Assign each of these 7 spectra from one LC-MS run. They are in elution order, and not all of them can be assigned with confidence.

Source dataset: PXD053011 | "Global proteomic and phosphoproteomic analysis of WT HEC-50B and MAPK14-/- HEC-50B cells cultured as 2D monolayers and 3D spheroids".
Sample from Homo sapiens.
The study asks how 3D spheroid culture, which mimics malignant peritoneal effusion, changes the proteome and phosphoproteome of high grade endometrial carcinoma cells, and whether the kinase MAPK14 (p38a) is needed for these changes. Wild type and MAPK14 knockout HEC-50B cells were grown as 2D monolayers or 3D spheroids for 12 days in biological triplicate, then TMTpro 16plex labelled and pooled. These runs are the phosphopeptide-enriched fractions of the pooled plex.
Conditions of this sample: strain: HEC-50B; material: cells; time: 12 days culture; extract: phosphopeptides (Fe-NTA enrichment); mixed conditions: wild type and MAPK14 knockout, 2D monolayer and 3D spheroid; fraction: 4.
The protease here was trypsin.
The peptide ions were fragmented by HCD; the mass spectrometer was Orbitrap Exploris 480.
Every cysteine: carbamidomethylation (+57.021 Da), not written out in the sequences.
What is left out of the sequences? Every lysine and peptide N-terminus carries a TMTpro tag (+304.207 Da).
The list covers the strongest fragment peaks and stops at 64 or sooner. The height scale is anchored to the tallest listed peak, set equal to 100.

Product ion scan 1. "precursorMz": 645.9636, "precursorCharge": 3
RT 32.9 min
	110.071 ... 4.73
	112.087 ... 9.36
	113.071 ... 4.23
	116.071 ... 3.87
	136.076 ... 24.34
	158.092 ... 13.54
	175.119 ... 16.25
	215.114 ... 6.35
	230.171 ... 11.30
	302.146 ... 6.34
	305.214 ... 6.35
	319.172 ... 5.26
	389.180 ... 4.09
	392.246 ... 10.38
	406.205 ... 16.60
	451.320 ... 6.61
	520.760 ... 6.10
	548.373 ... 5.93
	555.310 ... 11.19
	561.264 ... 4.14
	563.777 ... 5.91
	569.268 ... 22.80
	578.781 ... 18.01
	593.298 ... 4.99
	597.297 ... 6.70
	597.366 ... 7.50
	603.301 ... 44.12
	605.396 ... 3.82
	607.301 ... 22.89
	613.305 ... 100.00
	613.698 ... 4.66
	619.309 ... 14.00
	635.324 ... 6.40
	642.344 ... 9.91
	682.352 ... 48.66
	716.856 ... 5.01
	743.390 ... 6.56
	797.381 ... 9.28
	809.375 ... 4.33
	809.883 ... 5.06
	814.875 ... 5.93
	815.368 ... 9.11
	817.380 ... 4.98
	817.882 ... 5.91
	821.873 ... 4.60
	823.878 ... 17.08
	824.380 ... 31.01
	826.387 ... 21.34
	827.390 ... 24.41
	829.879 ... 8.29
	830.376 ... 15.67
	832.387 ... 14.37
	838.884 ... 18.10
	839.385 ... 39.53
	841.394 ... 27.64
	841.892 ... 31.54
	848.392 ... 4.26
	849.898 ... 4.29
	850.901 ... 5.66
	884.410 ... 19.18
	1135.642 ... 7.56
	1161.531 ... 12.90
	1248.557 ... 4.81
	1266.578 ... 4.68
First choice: SYSSS(ph)RSDLYSSGR, probability 55%; or SYSS(ph)SRSDLYSSGR, probability 40%
Too few site-determining ions to place the modification firmly.
Species: Homo sapiens
Ion assignments (first sequence): 112.087 = imm R-NH3; 136.076 = imm Y; 158.092 = y1-NH3; 175.119 = y1; 215.114 = y2-NH3; 302.146 = y3-NH3; 305.214 = tag ion; 319.172 = y3; 389.180 = y4-NH3; 392.246 = b1; 406.205 = y4; 520.760 = y9++; 555.310 = b2; 569.268 = y5; 578.781 = b8-H3PO4++; 613.305 = precursor-H3PO4+++; 635.324 = b9-H3PO4++; 642.344 = b3; 682.352 = y6; 716.856 = b10-H3PO4++; 797.381 = y7; 884.410 = y8

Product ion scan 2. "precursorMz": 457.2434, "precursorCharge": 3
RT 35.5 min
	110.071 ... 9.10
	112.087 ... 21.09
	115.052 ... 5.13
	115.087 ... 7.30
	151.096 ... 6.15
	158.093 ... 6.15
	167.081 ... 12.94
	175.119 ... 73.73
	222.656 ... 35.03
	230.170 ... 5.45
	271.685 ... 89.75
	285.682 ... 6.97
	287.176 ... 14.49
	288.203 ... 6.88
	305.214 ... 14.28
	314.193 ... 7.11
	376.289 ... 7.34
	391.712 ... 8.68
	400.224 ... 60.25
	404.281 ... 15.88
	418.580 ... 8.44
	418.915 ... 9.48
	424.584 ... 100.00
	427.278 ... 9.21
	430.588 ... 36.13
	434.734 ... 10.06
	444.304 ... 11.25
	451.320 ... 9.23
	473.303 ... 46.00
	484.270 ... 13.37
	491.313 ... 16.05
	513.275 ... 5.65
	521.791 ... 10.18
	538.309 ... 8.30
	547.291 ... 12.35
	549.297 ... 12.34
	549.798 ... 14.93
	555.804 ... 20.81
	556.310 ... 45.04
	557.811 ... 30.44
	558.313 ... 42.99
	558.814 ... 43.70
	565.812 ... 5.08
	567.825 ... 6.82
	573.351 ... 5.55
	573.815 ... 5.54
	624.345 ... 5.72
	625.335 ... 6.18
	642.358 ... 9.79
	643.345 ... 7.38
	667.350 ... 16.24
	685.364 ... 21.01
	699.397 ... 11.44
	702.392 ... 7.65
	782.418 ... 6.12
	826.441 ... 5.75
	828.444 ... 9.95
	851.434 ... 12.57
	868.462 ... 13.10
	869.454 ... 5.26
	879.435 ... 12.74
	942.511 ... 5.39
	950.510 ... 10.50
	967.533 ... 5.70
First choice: VS(ph)PEEIRR, probability 99%
Mass error: -0.3 ppm; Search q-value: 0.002; Species: Homo sapiens
Ion assignments: 112.087 = imm R-NH3; 158.093 = y1-NH3; 175.119 = y1; 222.656 = y3++; 287.176 = y4++; 305.214 = tag ion; 314.193 = y2-NH3; 376.289 = a1; 391.712 = y6-NH3++; 400.224 = y6++; 404.281 = b1; 424.584 = precursor-H3PO4+++; 427.278 = y3-NH3; 434.734 = y7-H3PO4++; 444.304 = y3; 473.303 = b2-H3PO4; 573.351 = y4; 685.364 = y5-NH3; 699.397 = b4-H3PO4; 702.392 = y5; 782.418 = y6-NH3; 828.444 = b5-H3PO4; 868.462 = y7-H3PO4

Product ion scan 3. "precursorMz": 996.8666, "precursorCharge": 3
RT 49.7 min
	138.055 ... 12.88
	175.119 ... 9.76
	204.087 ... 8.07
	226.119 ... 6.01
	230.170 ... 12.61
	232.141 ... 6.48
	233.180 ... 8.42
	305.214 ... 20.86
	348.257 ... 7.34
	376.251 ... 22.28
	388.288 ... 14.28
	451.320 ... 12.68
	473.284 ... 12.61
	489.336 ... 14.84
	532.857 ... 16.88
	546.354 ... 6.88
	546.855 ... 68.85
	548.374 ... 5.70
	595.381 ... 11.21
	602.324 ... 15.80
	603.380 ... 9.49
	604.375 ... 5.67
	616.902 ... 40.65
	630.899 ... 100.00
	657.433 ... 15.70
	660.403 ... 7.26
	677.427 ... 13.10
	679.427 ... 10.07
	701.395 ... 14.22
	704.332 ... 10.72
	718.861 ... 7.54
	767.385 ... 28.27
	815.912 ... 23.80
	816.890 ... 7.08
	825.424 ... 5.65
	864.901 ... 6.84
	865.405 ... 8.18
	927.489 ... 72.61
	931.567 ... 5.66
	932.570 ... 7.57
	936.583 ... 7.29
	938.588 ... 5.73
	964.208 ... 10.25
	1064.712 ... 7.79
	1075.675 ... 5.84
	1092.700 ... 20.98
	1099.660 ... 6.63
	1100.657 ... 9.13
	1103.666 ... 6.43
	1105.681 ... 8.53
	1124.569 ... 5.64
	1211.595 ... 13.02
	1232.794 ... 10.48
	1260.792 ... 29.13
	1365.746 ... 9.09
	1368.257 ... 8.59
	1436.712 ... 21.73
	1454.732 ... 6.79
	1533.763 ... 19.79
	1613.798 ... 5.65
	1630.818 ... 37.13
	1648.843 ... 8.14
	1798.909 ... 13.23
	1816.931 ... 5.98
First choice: ALNGKPAPPPQSQS(ph)PEVEQLGR, probability 95%
Mass error: +1.8 ppm; Species: Homo sapiens
Ion assignments: 175.119 = y1; 226.119 = internal PQ; 232.141 = y2; 305.214 = tag ion; 348.257 = a1; 376.251 = b1; 473.284 = y4; 489.336 = b2; 546.855 = b5++; 595.381 = b6++; 602.324 = y5; 603.380 = b3; 604.375 = internal NGK; 630.899 = b7++; 660.403 = b4; 679.427 = b8++; 701.395 = y6; 718.861 = y13-H3PO4++; 767.385 = y14-H3PO4++; 815.912 = y15-H3PO4++; 864.901 = y15++; 865.405 = y15++ isotope; 927.489 = y8; 964.208 = precursor-H3PO4+++; 1064.712 = a5; 1075.675 = b5-NH3; 1092.700 = b5; 1124.569 = y10-H3PO4; 1211.595 = y11-H3PO4; 1232.794 = a7; 1260.792 = b7; 1436.712 = y13-H3PO4; 1533.763 = y14-H3PO4; 1630.818 = y15-H3PO4; 1798.909 = y17-H3PO4

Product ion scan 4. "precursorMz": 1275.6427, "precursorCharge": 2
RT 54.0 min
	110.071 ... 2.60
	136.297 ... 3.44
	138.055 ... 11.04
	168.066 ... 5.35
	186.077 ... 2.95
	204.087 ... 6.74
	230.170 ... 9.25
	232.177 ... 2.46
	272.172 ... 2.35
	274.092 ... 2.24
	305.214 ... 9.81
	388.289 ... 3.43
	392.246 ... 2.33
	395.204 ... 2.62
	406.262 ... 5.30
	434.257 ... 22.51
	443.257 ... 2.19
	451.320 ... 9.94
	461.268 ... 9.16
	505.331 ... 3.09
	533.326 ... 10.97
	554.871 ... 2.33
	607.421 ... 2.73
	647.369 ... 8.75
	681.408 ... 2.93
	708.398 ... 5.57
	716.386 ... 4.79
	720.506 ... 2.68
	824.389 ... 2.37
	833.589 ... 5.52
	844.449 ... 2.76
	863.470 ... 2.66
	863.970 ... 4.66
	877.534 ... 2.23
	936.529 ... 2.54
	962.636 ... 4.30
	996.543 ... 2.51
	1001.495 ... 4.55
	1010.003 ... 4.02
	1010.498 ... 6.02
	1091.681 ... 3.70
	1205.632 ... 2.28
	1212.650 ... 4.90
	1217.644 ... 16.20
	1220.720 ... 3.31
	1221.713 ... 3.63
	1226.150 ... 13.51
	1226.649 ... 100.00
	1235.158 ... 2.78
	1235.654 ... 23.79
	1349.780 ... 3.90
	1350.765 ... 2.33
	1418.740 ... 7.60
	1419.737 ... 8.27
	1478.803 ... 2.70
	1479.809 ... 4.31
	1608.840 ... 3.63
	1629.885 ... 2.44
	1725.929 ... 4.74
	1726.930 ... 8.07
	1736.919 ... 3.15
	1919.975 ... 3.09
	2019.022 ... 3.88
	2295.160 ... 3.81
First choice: EVNS(ph)QEEEEEELLRK picked at isotope +1, probability 99%
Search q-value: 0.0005; Species: Homo sapiens
Ion assignments: 305.214 = tag ion; 406.262 = a1; 434.257 = b1; 451.320 = y1; 505.331 = a2; 533.326 = b2; 607.421 = y2; 647.369 = b3; 716.386 = b4-H3PO4; 720.506 = y3; 833.589 = y4; 844.449 = b5-H3PO4; 962.636 = y5; 1091.681 = y6; 1220.720 = y7; 1221.713 = y7 isotope; 1226.150 = precursor-H3PO4++; 1226.649 = precursor-H3PO4++ isotope; 1478.803 = y9; 1479.809 = y9 isotope

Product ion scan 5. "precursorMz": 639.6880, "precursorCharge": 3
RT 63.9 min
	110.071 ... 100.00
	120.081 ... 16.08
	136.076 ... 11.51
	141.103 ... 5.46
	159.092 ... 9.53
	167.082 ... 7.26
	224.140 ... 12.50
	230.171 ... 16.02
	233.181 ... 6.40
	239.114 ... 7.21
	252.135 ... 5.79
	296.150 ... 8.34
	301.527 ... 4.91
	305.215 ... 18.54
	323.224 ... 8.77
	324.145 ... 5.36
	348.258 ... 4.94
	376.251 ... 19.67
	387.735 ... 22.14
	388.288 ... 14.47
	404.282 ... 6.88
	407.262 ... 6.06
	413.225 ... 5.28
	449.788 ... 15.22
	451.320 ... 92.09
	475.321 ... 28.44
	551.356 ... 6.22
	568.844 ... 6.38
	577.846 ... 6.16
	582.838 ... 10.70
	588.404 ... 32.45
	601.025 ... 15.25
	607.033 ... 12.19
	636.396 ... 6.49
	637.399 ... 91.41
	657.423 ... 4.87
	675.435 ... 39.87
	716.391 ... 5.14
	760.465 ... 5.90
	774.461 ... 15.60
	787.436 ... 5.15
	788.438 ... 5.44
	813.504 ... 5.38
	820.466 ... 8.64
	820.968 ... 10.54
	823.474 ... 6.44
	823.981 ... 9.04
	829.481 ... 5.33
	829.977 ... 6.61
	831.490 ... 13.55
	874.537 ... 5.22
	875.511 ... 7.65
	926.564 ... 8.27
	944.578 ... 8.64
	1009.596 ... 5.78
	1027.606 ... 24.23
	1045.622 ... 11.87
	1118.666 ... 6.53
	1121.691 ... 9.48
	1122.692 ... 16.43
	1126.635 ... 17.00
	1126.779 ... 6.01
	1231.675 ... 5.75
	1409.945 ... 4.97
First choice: AVLSSS(ph)LTHWK, probability 75%; or AVLSS(ph)SLTHWK, probability 20%
Too few site-determining ions to place the modification firmly.
Species: Homo sapiens
Ion assignments (first sequence): 110.071 = imm H; 159.092 = imm W; 239.114 = internal TH; 296.150 = internal HW-CO; 305.215 = tag ion; 324.145 = internal HW; 348.258 = a1; 376.251 = b1; 387.735 = y3++; 451.320 = y1; 475.321 = b2; 588.404 = b3; 607.033 = precursor-H3PO4+++; 637.399 = y2; 657.423 = b4-H2O; 675.435 = b4; 774.461 = y3; 831.490 = b6-H3PO4; 875.511 = y4; 944.578 = b7-H3PO4; 1045.622 = b8-H3PO4; 1231.675 = y8-H3PO4

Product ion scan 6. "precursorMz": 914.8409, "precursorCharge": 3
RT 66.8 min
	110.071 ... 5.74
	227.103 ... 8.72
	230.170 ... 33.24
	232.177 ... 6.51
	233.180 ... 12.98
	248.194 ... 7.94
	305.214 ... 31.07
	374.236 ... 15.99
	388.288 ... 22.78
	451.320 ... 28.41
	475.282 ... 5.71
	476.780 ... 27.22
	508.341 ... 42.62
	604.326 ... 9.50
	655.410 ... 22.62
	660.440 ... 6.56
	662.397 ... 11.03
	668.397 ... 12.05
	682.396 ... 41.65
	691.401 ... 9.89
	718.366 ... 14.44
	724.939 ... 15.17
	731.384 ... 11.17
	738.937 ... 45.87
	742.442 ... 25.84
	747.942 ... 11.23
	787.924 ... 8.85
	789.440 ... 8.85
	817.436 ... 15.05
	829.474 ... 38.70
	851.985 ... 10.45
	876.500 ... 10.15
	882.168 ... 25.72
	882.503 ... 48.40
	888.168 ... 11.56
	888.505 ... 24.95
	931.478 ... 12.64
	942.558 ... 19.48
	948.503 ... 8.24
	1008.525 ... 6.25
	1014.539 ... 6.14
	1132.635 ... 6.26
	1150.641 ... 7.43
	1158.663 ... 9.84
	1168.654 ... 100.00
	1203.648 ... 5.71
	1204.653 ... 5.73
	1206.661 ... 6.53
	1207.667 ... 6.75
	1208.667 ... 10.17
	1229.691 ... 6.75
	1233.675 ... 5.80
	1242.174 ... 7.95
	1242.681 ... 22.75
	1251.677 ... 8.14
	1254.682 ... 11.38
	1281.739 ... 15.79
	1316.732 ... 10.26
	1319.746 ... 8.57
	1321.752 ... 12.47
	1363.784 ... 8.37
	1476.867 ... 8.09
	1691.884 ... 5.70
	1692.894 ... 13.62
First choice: S(ph)TENVNKLPELSSFGK, probability 85%
Mass error: +6.8 ppm; Species: Homo sapiens
Ion assignments: 227.103 = internal PE; 305.214 = tag ion; 451.320 = y1; 475.282 = b2-H3PO4; 508.341 = y2; 604.326 = b3-H3PO4; 655.410 = y3; 660.440 = internal NKL; 682.396 = b7-H3PO4++; 718.366 = b4-H3PO4; 731.384 = b7++; 738.937 = b8-H3PO4++; 742.442 = y4; 787.924 = b8++; 817.436 = b5-H3PO4; 829.474 = y5; 851.985 = b10-H3PO4++; 882.168 = precursor-H3PO4+++; 882.503 = precursor-H3PO4+++ isotope; 931.478 = b6-H3PO4; 942.558 = y6; 948.503 = b11-H2O++; 1150.641 = y8-H2O; 1168.654 = y8; 1281.739 = y9; 1363.784 = b7-H3PO4; 1476.867 = b8-H3PO4

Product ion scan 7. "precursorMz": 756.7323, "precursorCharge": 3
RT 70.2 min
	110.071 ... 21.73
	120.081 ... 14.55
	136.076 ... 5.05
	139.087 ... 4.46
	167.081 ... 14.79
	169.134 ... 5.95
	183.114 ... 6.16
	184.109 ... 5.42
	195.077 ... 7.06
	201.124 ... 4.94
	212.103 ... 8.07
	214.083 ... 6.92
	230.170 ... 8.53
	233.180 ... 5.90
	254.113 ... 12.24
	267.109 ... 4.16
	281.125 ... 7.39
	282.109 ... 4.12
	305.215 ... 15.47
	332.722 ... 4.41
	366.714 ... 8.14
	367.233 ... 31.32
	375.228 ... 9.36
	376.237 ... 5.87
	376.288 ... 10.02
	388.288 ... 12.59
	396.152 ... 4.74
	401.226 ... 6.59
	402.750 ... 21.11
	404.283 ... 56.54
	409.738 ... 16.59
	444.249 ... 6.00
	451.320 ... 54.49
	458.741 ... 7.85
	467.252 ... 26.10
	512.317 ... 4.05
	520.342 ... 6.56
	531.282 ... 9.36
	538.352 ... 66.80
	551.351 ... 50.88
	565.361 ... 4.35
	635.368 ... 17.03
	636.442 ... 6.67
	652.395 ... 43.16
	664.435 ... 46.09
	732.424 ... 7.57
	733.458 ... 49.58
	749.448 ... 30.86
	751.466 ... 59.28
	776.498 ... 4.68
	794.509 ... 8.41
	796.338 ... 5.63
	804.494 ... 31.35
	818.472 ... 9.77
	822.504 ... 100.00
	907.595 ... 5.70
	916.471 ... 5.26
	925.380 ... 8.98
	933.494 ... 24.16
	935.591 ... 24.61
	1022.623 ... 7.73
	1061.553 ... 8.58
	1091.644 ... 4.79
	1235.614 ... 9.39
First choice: VFLSAISSGADS(ph)PNSK, probability 99%
Mass error: +2.4 ppm; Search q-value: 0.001; Species: Homo sapiens
Ion assignments: 120.081 = imm F; 183.114 = internal LS-H2O; 184.109 = internal PN-CO; 201.124 = internal LS; 212.103 = internal PN; 305.215 = tag ion; 366.714 = y4-NH3++; 375.228 = y4++; 376.288 = a1; 404.283 = b1; 409.738 = y5-H3PO4++; 451.320 = y1; 467.252 = y6-H3PO4++; 520.342 = y2-H2O; 531.282 = y8-H3PO4++; 538.352 = y2; 551.351 = b2; 635.368 = y3-NH3; 636.442 = a3; 652.395 = y3; 664.435 = b3; 732.424 = y4-NH3; 733.458 = b4-H2O; 749.448 = y4; 751.466 = b4; 794.509 = a5; 804.494 = b5-H2O; 818.472 = y5-H3PO4; 822.504 = b5; 907.595 = a6; 933.494 = y6-H3PO4; 935.591 = b6; 1022.623 = b7; 1061.553 = y8-H3PO4; 1091.644 = b8-H2O; 1235.614 = y10-H3PO4